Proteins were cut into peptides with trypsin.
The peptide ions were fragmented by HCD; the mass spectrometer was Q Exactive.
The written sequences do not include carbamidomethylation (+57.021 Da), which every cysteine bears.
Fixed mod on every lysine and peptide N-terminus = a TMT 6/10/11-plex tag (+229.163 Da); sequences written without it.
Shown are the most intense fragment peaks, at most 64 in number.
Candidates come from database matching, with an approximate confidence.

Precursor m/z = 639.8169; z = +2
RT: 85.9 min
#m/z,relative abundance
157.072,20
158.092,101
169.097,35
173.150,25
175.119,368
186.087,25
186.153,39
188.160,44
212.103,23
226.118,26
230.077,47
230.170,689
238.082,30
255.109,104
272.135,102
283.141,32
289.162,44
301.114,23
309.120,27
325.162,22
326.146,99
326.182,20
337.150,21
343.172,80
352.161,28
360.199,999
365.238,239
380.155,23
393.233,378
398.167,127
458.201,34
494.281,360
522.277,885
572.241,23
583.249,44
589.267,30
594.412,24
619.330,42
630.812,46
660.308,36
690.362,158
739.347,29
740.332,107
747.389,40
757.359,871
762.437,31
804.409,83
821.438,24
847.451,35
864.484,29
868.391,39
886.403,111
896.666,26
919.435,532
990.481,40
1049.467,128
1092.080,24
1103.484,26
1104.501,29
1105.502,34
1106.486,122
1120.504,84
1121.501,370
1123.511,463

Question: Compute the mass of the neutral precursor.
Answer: 1277.619 Da, calculated as (m/z − 1.00728) × 2.

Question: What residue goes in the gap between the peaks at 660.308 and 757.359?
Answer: Observed difference: 97.051. Matching residue: proline (P). Residue mass: 97.053.

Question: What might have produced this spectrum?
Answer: YEPAGGDANR (0.99)

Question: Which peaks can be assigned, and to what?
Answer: 158.092 is y_1-NH3, 169.097 is int(PA), 175.119 is y_1, 186.087 is int(AN), 226.118 is int(PAG), 230.077 is int(GGD), 230.170 is whole tag, 272.135 is y_2-NH3, 283.141 is int(PAGG), 289.162 is y_2, 301.114 is int(DAN), 343.172 is y_3-NH3, 360.199 is y_3, 365.238 is a_1, 393.233 is b_1, 398.167 is int(PAGGD), 458.201 is y_4-NH3, 494.281 is a_2, 522.277 is b_2, 572.241 is y_6-NH3, 589.267 is y_6, 619.330 is b_3, 630.812 is precursor-H2O++, 660.308 is y_7, 690.362 is b_4, 739.347 is y_8-H2O, 740.332 is y_8-NH3, 747.389 is b_5, 757.359 is y_8, 804.409 is b_6, 868.391 is y_9-H2O, 886.403 is y_9, 919.435 is b_7, 990.481 is b_8

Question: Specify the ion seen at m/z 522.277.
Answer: What appears at m/z 522.277 is b_2, namely the first 2 residues (YE), charge 1+.

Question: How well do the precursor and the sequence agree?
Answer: With a calculated m/z of 639.8174, the error comes to -0.8 ppm.